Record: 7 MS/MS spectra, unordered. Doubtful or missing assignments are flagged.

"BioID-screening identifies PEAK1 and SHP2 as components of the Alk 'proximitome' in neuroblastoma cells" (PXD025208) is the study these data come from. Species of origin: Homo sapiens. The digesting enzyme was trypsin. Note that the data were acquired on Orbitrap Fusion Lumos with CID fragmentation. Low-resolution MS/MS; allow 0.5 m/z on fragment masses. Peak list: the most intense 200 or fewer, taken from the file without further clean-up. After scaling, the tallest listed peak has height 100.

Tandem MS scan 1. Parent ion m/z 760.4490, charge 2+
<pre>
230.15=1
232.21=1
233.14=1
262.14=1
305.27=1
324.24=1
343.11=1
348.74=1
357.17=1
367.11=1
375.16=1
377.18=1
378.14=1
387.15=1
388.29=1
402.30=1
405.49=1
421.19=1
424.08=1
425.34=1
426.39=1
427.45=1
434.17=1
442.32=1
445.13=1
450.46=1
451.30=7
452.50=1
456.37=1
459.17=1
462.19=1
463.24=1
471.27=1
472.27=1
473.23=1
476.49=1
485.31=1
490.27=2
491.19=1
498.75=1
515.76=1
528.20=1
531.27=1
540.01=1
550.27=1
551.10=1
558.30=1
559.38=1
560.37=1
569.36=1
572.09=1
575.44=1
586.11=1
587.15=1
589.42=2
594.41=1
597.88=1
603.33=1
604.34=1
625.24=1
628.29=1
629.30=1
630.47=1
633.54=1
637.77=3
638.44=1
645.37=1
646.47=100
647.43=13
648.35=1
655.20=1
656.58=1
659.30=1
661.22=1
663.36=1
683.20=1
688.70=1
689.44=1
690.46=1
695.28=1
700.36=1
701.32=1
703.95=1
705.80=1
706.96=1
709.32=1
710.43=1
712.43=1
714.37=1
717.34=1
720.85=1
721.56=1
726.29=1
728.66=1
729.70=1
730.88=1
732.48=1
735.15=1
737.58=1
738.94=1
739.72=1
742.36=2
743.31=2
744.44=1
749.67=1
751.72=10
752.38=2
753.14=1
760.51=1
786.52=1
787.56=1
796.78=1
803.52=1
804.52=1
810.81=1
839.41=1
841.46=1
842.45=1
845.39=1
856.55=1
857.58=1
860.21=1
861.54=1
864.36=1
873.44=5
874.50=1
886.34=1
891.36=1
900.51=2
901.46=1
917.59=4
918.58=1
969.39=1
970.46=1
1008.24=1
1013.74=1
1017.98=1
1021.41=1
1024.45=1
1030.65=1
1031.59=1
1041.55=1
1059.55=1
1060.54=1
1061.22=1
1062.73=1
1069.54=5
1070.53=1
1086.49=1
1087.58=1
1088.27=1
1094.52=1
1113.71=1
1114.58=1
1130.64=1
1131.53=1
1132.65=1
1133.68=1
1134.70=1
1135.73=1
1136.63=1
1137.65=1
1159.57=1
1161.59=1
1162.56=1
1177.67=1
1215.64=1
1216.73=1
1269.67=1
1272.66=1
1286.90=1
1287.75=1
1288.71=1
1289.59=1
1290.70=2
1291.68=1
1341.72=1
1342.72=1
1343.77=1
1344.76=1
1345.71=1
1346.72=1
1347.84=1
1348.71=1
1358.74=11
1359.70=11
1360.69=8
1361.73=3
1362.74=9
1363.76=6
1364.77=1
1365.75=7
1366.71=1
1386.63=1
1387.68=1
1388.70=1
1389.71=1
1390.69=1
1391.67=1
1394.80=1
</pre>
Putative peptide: LDNFINRPVK(tmtpro) (0.99)
Molecular formula: C63[13C]7H115N17[15N]2O18 | Theoretical neutral mass: 1518.8843 Da | Matched intensity: 51% | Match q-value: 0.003 | Neutral mass: 1518.883 Da
Fragment assignments:
| m/z | ion |
|---|---|
| 451.30 | y1 |
| 646.47 | y8(2+) |
| 647.43 | y3 |
| 648.35 | y3 13C |
| 751.72 | parent-H2O(2+) |
| 873.44 | b7 |
| 874.50 | b7 13C |
| 900.51 | y5-NH3 |
| 901.46 | y5-NH3 13C |
| 917.59 | y5 |
| 918.58 | y5 13C |
| 1069.54 | b9 |
| 1070.53 | b9 13C |

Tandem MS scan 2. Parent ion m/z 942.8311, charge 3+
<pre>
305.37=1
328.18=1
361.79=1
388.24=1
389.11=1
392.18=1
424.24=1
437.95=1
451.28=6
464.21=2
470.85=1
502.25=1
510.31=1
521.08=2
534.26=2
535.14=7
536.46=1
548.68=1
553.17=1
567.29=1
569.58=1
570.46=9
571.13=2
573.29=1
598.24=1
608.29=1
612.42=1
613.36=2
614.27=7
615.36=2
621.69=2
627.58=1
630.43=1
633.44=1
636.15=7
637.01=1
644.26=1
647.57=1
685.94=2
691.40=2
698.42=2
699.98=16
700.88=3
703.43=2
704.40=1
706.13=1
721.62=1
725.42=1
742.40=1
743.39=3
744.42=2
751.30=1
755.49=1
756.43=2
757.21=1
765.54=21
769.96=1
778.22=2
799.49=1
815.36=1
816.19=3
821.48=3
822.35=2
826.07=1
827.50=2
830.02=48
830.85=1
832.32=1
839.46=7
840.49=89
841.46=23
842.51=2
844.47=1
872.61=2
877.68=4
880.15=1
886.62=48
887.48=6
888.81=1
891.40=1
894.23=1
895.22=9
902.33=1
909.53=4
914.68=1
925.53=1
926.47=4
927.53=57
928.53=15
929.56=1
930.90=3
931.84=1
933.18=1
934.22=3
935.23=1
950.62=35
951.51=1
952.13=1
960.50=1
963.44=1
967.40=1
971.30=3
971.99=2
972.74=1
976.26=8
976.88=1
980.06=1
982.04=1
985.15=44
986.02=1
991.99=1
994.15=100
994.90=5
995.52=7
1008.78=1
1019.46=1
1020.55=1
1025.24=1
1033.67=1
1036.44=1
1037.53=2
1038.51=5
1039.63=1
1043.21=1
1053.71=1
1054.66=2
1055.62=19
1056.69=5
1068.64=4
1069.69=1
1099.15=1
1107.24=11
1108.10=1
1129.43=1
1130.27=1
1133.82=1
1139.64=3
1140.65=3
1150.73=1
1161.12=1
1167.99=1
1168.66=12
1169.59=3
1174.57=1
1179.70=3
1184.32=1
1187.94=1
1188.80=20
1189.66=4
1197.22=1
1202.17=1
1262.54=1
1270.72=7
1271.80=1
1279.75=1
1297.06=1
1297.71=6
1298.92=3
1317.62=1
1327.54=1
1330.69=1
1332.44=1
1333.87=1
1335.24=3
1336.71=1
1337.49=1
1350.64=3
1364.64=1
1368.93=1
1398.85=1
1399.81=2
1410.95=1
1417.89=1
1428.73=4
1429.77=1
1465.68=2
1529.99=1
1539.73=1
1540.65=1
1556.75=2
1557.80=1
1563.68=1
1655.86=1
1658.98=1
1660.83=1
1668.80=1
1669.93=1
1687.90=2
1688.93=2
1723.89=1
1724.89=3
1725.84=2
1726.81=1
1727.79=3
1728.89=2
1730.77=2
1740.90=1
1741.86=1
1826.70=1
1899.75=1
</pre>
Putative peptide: K(tmtpro)HQELQAMQMELQSPEYK(tmtpro) (0.80); (tmtpro)-KHQELQAMQMELQSPEYK(tmtpro) (0.15)
These differ only in where the modification sits.
Neutral mass: 2825.471 Da
Fragment assignments under the best match:
| m/z | ion |
|---|---|
| 451.28 | y1 |
| 570.46 | b2 or b7(2+) |
| 614.27 | y2 |
| 615.36 | y2 13C |
| 699.98 | b9(2+) |
| 743.39 | y3 |
| 756.43 | b10-H2O(2+) |
| 765.54 | b10(2+) |
| 830.02 | b11(2+) |
| 840.49 | y4 |
| 841.46 | y4 13C |
| 886.62 | b12(2+) |
| 909.53 | y5-H2O |
| 927.53 | y5 |
| 928.53 | y5 13C |
| 950.62 | b13(2+) |
| 985.15 | b14-H2O(2+) |
| 994.15 | b14(2+) |
| 1037.53 | y6-H2O |
| 1038.51 | y6-NH3 |
| 1039.63 | y6-NH3 13C |
| 1055.62 | y6 |
| 1056.69 | y6 13C |
| 1068.64 | b6 |
| 1069.69 | b6 13C |
| 1107.24 | b16(2+) |
| 1139.64 | b7 |
| 1140.65 | b7 13C |
| 1168.66 | y7 |
| 1169.59 | y7 13C |
| 1179.70 | b17-H2O(2+) |
| 1188.80 | b17(2+) or y17-H2O(2+) |
| 1270.72 | b8 |
| 1271.80 | b8 13C |
| 1297.71 | y8 |
| 1428.73 | y9 |
| 1429.77 | y9 13C |
| 1687.90 | y11 |
| 1688.93 | y11 13C |

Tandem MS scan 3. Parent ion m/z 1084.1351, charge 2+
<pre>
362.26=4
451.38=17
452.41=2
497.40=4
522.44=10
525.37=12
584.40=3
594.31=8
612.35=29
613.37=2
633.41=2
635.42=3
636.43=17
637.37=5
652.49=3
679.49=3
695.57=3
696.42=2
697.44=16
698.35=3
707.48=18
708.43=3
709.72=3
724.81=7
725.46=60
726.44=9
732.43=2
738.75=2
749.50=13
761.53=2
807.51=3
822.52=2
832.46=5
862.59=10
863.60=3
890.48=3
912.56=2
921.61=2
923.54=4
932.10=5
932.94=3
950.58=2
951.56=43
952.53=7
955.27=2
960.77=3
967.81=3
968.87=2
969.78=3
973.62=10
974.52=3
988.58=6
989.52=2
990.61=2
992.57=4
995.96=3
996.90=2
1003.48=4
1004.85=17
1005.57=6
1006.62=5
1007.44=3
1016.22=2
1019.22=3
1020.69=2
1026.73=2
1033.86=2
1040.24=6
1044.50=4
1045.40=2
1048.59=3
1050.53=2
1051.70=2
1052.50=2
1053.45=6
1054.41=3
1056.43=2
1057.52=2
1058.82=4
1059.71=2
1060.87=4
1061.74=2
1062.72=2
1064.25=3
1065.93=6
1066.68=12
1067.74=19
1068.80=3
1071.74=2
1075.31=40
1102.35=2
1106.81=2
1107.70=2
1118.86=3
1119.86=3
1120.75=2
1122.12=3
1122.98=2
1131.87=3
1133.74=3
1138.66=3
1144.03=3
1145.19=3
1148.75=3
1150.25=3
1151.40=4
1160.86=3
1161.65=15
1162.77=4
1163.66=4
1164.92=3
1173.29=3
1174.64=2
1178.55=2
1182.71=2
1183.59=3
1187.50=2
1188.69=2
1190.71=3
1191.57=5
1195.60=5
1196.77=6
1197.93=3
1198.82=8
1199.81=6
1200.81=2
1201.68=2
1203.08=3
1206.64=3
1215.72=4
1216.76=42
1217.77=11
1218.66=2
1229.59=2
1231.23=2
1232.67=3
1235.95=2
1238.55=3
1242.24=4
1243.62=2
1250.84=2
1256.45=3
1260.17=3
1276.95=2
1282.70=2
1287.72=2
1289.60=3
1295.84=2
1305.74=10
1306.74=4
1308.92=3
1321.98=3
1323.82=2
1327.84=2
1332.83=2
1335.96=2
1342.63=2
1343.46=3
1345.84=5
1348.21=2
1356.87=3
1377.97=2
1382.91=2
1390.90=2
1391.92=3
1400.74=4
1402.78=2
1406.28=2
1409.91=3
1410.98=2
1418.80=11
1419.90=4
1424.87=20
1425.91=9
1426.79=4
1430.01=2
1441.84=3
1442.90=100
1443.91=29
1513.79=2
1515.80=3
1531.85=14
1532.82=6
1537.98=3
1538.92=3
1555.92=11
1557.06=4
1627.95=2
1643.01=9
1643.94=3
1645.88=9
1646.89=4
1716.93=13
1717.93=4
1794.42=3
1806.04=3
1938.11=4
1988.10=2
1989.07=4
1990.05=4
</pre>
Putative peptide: unidentified
Neutral mass: 2166.256 Da

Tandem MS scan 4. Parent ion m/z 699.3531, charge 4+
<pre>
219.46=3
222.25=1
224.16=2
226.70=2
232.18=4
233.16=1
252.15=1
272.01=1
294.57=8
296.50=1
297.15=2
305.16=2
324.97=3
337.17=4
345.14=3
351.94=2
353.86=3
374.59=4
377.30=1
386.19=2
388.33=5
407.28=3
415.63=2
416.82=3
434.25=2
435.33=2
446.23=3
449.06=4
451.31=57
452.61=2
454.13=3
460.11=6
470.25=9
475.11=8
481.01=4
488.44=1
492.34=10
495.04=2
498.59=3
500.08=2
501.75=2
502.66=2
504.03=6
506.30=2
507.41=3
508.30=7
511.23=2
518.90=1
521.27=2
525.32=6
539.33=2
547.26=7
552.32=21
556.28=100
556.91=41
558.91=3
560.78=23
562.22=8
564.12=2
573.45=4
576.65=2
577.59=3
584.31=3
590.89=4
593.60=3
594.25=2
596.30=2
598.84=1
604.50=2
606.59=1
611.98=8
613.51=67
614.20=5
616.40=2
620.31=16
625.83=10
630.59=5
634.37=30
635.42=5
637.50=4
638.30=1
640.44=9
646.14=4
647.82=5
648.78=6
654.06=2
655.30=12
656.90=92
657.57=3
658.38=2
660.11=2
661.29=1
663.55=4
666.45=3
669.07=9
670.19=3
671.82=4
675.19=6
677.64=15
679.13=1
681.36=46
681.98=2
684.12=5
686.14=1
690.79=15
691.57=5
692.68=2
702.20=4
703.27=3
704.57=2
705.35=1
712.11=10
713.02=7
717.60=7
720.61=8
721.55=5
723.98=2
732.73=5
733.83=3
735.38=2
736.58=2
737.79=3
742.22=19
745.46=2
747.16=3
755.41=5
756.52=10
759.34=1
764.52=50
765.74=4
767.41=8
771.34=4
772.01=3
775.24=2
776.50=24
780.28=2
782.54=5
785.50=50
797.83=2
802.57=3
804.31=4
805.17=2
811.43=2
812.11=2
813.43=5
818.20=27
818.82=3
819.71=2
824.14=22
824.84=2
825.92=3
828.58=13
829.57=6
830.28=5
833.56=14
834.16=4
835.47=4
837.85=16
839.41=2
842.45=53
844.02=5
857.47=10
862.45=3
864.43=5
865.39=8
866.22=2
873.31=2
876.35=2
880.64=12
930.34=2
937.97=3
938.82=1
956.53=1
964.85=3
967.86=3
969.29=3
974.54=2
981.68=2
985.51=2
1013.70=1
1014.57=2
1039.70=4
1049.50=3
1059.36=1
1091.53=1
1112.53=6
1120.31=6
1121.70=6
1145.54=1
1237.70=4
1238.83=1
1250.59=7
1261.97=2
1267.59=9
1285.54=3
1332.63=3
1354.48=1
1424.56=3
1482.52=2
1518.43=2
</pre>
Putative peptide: GPAVEGGHVNMAFSQSNPPSELHK(tmtpro) (0.99)
Molecular formula: C115[13C]7H189N33[15N]2O38S | Theoretical neutral mass: 2793.3829 Da | Matched intensity: 45% | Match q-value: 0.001 | Neutral mass: 2793.383 Da
Fragment assignments:
| m/z | ion |
|---|---|
| 451.31 | y1 |
| 454.13 | b5 |
| 511.23 | b6 |
| 556.28 | y7(2+) |
| 560.78 | b12(2+) |
| 613.51 | y8(2+) |
| 634.37 | b13(2+) |
| 656.90 | y9(2+) |
| 669.07 | b14-H2O(2+) |
| 677.64 | b14(2+) |
| 742.22 | b15(2+) |
| 764.52 | y11(2+) |
| 785.50 | b16(2+) |
| 804.31 | b9 |
| 805.17 | b9 13C |
| 824.14 | y20(3+) |
| 833.56 | b17-H2O(2+) |
| 837.85 | y12(2+) |
| 842.45 | b17(2+) |
| 857.47 | y21(3+) |
| 1049.50 | b11 |
| 1267.59 | b13 |

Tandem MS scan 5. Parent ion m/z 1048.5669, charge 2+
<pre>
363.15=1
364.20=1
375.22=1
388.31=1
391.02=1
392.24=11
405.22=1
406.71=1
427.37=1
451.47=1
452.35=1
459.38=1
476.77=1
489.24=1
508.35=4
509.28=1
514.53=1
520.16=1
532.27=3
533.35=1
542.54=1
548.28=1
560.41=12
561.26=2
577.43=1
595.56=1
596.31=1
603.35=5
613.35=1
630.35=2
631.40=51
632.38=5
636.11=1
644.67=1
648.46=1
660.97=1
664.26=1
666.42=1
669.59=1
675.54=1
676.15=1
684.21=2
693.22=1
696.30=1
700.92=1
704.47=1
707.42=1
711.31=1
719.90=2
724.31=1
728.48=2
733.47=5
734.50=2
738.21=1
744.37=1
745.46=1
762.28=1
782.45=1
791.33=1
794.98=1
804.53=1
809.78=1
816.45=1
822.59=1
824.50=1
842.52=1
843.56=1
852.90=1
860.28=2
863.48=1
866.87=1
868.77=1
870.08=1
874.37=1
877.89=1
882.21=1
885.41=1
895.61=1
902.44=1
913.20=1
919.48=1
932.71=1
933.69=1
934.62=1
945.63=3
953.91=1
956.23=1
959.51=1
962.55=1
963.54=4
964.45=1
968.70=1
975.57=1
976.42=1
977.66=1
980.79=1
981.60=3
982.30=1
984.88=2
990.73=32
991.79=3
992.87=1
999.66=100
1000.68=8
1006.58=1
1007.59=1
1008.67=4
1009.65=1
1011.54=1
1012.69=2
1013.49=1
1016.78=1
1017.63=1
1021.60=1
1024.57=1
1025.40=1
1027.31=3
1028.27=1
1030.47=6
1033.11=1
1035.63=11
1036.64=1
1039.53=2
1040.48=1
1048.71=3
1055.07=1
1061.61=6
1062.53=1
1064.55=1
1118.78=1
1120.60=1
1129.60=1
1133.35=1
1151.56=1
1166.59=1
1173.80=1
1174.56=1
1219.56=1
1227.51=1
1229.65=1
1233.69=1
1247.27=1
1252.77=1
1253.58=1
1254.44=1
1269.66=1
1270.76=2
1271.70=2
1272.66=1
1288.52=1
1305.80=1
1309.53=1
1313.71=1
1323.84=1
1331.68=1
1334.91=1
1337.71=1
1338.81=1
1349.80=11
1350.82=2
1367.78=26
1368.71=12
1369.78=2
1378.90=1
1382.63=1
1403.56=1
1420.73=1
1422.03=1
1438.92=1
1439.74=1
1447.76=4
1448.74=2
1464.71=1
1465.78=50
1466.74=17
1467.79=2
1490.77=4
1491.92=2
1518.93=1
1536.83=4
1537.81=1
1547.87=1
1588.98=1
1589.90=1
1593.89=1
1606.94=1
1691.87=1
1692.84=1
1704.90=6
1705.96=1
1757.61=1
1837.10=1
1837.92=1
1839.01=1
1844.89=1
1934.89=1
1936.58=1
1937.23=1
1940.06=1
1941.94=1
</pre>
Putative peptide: (tmtpro)-SPAAPPPLPTTSS(ph)GK(tmtpro) (0.35); (tmtpro)-SPAAPPPLPTTS(ph)SGK(tmtpro) (0.30); (tmtpro)-SPAAPPPLPTT(ph)SSGK(tmtpro) (0.20); (tmtpro)-SPAAPPPLPT(ph)TSSGK(tmtpro) (0.10)
These differ only in where the modification sits.
Neutral mass: 2095.119 Da
Fragment assignments under the best match:
| m/z | ion |
|---|---|
| 392.24 | b1 |
| 508.35 | y2 |
| 509.28 | y2 13C |
| 532.27 | a3 |
| 560.41 | b3 |
| 561.26 | b3 13C |
| 603.35 | a4 |
| 631.40 | b4 |
| 632.38 | b4 13C |
| 733.47 | y11(2+) |
| 963.54 | y7-H3PO4 |
| 999.66 | parent-H3PO4(2+) |
| 1035.63 | b8 |
| 1036.64 | b8 13C |
| 1061.61 | y7 |
| 1062.53 | y7 13C |
| 1271.70 | y9 |
| 1272.66 | y9 13C |
| 1367.78 | y11-H3PO4 |
| 1368.71 | y10 |
| 1369.78 | y10 13C |
| 1447.76 | y11-H2O |
| 1448.74 | y11-H2O 13C |
| 1465.78 | y11 |
| 1466.74 | y11 13C |
| 1490.77 | b13-H3PO4 |
| 1491.92 | b13-H3PO4 13C |
| 1536.83 | y12 |
| 1537.81 | y12 13C |
| 1704.90 | y14 |
| 1705.96 | y14 13C |

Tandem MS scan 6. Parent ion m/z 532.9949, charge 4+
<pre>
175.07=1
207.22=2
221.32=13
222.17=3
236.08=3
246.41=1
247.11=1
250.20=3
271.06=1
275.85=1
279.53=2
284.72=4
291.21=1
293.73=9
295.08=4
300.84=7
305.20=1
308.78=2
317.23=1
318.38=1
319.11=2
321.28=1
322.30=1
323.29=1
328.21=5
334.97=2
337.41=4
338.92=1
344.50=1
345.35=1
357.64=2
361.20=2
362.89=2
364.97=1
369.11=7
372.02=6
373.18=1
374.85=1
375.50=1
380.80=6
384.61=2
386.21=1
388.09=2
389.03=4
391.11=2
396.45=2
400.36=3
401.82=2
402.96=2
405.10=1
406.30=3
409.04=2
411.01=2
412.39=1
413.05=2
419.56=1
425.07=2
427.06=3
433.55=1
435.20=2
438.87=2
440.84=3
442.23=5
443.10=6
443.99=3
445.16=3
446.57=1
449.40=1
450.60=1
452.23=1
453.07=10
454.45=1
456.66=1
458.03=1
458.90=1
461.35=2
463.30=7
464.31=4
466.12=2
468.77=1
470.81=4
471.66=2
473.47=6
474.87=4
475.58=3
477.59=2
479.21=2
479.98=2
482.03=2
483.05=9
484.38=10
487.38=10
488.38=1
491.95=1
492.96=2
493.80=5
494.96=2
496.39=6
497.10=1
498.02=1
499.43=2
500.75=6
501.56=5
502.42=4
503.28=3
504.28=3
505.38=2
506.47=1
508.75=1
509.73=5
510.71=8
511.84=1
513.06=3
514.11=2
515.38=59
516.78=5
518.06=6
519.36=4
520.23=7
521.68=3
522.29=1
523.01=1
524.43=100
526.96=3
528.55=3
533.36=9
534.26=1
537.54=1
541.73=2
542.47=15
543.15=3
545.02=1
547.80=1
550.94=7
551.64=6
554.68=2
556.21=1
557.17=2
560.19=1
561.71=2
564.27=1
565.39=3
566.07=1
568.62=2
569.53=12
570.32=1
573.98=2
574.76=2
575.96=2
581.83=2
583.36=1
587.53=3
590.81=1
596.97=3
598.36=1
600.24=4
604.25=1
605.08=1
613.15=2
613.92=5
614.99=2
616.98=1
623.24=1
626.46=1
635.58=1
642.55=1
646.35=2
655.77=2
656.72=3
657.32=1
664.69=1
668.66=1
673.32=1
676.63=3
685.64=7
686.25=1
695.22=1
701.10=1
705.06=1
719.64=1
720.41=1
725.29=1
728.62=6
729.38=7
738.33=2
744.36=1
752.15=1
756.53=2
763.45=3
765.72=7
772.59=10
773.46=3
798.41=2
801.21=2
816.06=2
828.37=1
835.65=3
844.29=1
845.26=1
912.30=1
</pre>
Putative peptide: no confident match
Neutral mass: 2127.950 Da

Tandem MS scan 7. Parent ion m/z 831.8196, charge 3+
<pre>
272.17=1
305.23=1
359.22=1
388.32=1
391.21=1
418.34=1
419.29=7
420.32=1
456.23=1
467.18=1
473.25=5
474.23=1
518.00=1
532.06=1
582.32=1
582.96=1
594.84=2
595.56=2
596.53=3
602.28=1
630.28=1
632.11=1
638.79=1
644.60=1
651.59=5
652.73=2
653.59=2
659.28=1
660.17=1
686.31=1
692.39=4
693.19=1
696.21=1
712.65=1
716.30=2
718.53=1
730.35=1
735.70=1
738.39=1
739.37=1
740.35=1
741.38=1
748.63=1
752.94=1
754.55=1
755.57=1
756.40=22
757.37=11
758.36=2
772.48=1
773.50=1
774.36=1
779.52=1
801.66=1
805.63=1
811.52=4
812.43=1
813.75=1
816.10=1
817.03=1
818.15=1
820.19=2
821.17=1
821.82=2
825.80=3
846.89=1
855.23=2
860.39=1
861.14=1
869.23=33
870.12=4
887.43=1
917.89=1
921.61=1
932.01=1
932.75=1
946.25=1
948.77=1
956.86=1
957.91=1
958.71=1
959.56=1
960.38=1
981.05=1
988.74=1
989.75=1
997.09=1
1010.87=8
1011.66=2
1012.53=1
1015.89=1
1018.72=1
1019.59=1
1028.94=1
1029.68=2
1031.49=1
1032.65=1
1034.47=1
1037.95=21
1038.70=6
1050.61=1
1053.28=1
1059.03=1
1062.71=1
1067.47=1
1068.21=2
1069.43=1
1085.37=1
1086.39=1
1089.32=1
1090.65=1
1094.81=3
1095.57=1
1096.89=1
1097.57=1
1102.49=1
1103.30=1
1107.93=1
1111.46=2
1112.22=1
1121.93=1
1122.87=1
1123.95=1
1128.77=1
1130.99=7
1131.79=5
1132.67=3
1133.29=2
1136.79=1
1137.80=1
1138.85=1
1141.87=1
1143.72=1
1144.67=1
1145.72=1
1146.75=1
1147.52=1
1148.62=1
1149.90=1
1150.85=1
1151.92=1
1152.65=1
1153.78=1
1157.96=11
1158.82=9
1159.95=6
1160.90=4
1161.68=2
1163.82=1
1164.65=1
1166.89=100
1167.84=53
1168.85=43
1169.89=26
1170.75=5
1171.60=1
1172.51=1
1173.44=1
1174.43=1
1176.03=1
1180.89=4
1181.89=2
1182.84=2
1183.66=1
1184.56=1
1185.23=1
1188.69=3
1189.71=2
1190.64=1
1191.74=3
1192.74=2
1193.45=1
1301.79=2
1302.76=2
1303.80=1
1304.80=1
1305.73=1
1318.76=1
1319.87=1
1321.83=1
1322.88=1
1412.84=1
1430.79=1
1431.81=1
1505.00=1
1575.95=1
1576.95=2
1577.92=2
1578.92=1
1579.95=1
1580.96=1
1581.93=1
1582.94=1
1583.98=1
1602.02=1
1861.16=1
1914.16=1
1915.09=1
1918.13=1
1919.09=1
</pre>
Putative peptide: (tmtpro)-NPNK(tmtpro)ELK(tmtpro)PGENSPR picked at isotope +1 (0.99)
Molecular formula: C90[13C]21H185N25[15N]6O32 | Theoretical neutral mass: 2491.4329 Da | Matched intensity: 24% | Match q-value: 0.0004 | Neutral mass: 2492.437 Da (M+1 peak)
Fragment assignments:
| m/z | ion |
|---|---|
| 419.29 | b1 |
| 420.32 | b1 13C |
| 473.25 | y4 |
| 474.23 | y4 13C |
| 596.53 | b5(2+) |
| 651.59 | y9(2+) |
| 692.39 | y13(3+) |
| 756.40 | y7 |
| 757.37 | y7 13C |
| 825.80 | parent-H2O(3+) |
| 869.23 | b7(2+) |
| 1010.87 | b10(2+) |
| 1037.95 | y13(2+) |
| 1111.46 | b12(2+) |
| 1188.69 | y8 |
| 1189.71 | y8 13C |
| 1191.74 | b5 |
| 1192.74 | b5 13C |